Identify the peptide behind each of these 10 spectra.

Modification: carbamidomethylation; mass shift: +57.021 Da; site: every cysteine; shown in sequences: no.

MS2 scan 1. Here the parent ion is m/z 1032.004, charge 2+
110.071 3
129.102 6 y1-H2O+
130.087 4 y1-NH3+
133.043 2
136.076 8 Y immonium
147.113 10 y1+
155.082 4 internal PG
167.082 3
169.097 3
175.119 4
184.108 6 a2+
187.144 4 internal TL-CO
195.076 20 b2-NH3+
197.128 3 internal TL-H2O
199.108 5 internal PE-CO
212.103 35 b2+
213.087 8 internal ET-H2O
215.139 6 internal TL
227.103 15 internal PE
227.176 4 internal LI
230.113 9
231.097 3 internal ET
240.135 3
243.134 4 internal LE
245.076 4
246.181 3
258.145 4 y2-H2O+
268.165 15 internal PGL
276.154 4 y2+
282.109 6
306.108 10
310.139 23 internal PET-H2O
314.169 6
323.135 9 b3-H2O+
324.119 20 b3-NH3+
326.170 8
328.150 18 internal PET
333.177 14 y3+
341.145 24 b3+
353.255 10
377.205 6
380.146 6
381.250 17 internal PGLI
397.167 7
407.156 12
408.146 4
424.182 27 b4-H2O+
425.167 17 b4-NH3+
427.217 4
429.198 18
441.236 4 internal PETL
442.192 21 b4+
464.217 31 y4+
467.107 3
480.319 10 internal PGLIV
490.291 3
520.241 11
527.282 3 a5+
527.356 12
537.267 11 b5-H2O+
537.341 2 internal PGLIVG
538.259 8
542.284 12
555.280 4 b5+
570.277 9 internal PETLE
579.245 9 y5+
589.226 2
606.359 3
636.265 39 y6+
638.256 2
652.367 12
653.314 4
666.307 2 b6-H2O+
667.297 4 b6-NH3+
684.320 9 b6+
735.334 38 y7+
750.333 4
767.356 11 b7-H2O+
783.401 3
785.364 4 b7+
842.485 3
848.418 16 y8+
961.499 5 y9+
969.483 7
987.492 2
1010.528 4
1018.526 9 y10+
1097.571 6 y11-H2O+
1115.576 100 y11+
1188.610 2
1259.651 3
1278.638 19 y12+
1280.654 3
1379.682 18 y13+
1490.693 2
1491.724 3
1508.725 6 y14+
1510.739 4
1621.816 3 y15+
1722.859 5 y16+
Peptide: NPETLETYPGLIVGDMGEK - 0.99
PTMs: none
Theoretical neutral mass: 2061.9929 Da
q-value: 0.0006

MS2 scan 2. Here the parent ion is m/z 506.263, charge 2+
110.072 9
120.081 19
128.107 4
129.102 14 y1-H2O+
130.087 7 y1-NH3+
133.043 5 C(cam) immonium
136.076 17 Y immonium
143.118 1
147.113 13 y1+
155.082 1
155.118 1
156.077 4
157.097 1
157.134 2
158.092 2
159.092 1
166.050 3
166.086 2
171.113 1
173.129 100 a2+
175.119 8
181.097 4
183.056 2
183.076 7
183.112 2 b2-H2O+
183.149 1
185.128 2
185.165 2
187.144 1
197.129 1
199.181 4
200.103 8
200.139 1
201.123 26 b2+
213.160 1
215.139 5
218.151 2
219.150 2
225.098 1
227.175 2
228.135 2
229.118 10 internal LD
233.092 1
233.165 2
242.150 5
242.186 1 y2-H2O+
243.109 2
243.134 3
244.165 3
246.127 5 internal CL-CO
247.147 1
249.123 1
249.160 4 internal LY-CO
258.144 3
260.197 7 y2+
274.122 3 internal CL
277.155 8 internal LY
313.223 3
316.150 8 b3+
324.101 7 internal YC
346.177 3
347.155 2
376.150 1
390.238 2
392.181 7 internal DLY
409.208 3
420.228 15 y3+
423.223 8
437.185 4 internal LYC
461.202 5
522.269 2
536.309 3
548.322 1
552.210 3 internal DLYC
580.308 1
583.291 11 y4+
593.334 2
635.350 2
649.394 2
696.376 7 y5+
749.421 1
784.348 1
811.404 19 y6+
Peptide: SLDLYCLK - 0.99
PTMs: only the fixed ones
Theoretical neutral mass: 1010.5107 Da
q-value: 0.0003

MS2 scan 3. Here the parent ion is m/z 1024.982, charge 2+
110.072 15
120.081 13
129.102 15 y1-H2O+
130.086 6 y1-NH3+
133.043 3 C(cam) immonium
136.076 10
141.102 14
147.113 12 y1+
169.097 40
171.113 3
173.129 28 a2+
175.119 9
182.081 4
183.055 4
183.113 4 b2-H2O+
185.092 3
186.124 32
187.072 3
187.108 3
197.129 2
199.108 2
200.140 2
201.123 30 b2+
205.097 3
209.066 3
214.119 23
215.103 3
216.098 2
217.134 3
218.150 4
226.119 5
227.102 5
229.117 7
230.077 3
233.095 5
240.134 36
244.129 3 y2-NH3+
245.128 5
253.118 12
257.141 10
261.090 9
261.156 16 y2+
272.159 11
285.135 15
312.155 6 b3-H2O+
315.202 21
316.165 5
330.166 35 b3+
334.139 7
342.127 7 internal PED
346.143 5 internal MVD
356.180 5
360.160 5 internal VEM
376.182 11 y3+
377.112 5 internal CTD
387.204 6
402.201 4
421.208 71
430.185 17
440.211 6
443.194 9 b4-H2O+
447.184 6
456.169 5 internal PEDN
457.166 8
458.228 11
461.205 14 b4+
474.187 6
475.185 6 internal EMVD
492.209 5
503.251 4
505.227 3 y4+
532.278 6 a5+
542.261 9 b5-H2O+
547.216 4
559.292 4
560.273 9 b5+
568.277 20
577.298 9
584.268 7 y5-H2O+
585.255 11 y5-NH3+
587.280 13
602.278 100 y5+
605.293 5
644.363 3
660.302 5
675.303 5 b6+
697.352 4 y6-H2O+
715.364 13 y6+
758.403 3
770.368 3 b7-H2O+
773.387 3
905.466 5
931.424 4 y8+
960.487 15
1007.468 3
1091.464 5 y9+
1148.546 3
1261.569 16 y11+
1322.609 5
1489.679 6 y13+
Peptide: TVEMVDIGLCTDIPEDNK - 0.99
PTMs: only the fixed ones
Theoretical neutral mass: 2047.9442 Da
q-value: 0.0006

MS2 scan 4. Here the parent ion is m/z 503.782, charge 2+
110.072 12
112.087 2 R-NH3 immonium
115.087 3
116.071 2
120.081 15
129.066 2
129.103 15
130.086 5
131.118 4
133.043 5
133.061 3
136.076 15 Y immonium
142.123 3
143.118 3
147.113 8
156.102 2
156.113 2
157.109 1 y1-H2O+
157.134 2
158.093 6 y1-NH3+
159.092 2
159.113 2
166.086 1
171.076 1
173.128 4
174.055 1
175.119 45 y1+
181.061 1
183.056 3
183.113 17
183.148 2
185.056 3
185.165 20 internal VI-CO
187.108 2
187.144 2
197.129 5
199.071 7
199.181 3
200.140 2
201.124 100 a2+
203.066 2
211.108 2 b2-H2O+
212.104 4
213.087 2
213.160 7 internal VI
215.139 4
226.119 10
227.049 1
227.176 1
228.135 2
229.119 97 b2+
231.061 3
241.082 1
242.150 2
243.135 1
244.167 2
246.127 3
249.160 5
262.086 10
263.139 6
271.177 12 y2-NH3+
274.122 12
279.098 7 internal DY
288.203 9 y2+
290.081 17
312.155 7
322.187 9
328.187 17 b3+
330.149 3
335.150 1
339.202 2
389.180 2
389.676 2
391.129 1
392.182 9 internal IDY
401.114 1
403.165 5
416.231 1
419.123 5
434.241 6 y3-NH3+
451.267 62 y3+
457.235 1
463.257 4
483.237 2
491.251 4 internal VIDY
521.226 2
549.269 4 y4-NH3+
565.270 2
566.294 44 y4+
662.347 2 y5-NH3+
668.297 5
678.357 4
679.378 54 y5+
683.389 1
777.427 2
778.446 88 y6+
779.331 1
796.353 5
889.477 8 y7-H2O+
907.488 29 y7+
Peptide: VEVIDYIR - 0.99
PTMs: none
Theoretical neutral mass: 1005.5495 Da
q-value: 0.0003

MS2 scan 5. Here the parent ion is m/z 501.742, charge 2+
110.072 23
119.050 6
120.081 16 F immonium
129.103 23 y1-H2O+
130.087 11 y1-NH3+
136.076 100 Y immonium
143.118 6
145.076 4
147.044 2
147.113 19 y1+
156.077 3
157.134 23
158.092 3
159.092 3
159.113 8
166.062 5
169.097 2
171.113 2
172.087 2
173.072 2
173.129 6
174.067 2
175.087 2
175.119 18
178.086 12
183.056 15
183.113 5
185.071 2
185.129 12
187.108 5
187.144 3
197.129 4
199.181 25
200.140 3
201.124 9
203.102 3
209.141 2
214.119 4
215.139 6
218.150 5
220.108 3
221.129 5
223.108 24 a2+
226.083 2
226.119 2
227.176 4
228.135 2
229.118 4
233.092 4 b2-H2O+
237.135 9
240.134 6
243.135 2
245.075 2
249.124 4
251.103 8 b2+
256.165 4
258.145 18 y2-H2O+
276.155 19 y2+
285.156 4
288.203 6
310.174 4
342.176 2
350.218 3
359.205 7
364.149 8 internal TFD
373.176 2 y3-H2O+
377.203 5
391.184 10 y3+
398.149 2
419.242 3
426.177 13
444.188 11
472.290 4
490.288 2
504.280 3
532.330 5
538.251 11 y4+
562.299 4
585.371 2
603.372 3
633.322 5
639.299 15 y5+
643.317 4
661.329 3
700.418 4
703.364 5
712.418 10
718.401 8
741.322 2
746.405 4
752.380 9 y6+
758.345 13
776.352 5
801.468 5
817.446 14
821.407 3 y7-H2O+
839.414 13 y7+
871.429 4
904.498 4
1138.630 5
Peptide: YSLTFDEK - 0.99
PTMs: none
Theoretical neutral mass: 1001.4706 Da
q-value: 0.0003

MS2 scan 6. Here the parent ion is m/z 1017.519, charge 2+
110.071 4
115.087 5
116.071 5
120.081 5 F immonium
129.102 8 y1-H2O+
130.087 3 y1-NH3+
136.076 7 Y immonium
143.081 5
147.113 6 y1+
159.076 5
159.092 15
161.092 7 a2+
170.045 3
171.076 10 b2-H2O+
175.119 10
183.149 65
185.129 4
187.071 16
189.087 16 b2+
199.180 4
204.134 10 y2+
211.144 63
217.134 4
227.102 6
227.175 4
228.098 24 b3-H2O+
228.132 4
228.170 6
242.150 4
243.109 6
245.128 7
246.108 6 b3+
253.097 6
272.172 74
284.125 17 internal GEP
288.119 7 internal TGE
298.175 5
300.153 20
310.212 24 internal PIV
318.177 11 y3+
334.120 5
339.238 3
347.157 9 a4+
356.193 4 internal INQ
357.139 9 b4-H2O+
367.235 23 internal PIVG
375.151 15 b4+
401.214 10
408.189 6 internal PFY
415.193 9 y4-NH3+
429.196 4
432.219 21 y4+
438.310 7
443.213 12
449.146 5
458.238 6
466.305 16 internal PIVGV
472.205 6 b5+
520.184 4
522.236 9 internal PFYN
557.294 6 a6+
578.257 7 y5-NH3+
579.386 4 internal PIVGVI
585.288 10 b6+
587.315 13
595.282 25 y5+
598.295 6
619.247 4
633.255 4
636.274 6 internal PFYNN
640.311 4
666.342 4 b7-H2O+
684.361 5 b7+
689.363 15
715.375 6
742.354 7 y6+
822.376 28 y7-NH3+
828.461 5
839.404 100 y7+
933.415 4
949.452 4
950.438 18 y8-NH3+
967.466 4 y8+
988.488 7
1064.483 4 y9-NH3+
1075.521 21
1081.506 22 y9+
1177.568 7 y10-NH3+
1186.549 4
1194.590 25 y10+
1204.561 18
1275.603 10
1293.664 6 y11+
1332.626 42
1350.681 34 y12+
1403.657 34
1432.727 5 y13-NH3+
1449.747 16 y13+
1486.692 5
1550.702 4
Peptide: STGEPIVGVINQPFYNNGK - 0.99
PTMs: none
Theoretical neutral mass: 2033.0218 Da
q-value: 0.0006

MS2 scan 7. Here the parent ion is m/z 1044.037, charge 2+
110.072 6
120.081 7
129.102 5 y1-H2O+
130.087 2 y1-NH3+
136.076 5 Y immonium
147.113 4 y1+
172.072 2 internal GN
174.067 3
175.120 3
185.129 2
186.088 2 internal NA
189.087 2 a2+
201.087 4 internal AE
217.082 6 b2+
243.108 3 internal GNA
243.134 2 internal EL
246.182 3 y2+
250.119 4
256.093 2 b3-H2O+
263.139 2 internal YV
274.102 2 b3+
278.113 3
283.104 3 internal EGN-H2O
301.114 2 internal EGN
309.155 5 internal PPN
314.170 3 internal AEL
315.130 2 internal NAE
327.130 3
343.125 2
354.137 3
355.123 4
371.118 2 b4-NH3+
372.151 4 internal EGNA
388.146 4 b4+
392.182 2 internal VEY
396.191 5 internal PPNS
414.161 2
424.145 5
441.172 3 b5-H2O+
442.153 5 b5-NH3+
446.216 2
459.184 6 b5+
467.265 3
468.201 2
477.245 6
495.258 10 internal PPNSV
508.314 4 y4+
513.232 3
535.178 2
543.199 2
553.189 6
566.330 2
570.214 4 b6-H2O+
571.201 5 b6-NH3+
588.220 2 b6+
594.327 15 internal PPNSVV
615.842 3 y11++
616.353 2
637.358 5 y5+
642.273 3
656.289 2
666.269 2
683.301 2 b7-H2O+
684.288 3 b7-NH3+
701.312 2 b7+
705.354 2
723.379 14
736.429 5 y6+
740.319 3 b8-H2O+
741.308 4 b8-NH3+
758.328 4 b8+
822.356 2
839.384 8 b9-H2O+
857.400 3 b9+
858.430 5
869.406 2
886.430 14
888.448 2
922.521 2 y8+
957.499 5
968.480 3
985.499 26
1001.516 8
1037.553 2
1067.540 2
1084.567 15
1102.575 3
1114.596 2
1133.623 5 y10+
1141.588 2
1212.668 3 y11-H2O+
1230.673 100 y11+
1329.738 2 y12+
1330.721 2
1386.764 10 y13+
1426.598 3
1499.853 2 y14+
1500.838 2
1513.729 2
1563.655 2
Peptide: SEGNAELGVPPNSVVEYVVK - 0.99
PTMs: none
Theoretical neutral mass: 2086.0582 Da
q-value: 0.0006
From protein: peptidylprolyl isomerase (LOC118269798, A0A2H1W3B0)
Residues: 215-234
Organism: Spodoptera frugiperda

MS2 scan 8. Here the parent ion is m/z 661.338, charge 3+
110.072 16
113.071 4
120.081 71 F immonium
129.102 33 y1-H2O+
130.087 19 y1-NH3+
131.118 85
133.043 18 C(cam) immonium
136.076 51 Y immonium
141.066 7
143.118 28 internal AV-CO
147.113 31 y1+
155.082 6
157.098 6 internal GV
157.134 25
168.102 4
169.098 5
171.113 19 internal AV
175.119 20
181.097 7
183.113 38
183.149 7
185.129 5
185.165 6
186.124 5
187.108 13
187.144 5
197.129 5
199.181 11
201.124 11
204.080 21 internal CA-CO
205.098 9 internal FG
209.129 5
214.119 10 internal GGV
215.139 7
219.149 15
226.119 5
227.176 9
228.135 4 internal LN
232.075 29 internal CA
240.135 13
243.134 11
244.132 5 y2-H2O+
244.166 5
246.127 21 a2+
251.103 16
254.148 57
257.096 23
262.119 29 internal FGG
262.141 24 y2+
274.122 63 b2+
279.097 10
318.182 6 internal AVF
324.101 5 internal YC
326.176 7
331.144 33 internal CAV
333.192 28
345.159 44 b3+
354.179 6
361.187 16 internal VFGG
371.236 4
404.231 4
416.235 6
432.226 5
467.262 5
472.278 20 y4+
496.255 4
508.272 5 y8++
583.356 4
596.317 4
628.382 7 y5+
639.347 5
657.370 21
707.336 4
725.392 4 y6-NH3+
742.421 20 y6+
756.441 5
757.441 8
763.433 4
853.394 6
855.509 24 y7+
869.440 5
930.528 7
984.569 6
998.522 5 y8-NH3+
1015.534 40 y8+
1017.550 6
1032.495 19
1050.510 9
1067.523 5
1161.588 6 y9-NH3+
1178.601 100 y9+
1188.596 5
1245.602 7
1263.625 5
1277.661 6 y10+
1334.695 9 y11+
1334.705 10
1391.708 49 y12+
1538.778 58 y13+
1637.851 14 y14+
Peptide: LCAVFGGVYCLNRPIDK - 0.99
PTMs: only the fixed ones
Theoretical neutral mass: 1980.9914 Da
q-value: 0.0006

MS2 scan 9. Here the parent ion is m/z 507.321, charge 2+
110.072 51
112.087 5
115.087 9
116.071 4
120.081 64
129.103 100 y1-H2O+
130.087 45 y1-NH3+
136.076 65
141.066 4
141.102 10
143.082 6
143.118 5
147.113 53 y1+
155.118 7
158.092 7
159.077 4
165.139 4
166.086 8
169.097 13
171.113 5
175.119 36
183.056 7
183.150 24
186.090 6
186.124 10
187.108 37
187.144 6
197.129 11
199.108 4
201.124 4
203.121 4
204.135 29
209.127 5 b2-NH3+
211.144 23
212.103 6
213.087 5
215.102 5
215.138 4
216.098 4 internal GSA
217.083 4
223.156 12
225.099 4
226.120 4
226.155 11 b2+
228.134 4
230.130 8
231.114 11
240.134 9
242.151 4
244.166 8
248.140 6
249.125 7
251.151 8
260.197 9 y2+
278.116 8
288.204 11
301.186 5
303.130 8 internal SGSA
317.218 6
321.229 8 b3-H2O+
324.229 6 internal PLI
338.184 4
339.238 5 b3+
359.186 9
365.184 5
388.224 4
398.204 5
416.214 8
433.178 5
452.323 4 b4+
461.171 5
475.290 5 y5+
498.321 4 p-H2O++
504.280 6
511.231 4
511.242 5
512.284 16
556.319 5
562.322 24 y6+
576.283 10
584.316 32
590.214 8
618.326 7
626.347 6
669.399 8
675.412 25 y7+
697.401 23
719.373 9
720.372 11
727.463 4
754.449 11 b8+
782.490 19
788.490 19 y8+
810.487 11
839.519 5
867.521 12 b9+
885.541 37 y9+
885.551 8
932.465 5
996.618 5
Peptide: KPLISGSALK - 0.99
PTMs: none
Theoretical neutral mass: 1012.6281 Da
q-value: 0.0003

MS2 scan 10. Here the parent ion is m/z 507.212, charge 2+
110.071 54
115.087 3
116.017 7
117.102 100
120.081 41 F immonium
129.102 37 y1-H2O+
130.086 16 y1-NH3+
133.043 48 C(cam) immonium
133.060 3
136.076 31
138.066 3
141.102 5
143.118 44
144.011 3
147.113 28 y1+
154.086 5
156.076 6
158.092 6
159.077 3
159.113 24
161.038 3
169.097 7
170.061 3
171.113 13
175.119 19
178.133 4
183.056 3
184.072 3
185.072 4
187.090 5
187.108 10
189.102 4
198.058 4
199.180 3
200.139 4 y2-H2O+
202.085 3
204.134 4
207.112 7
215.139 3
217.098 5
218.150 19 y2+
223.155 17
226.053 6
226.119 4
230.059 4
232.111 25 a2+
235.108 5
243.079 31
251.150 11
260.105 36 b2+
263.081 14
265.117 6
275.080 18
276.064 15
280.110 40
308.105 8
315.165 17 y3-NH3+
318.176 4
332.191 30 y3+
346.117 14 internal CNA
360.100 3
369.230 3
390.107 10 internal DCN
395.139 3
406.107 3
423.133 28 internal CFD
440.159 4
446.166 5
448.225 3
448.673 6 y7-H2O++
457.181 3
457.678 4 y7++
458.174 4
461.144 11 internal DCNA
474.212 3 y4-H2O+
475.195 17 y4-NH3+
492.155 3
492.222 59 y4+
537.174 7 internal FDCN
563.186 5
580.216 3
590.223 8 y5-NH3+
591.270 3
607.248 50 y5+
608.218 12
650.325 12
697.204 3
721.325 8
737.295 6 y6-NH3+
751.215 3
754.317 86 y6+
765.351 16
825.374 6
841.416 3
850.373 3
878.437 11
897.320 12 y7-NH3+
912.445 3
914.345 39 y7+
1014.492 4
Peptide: VCFDCNAK - 0.99
PTMs: only the fixed ones
Theoretical neutral mass: 1012.4106 Da
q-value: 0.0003

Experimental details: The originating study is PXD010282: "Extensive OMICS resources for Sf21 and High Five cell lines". Species listed for the study: Spodoptera frugiperda and Trichoplusia ni. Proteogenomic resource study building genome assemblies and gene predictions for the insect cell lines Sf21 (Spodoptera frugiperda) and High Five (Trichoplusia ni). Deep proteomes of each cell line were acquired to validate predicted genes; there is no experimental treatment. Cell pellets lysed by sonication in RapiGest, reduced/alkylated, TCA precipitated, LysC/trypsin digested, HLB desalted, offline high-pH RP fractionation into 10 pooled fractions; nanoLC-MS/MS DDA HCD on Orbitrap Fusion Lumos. Digestion protease: trypsin. Where isotope peaks gave a fragment's charge, it was converted to its singly charged m/z.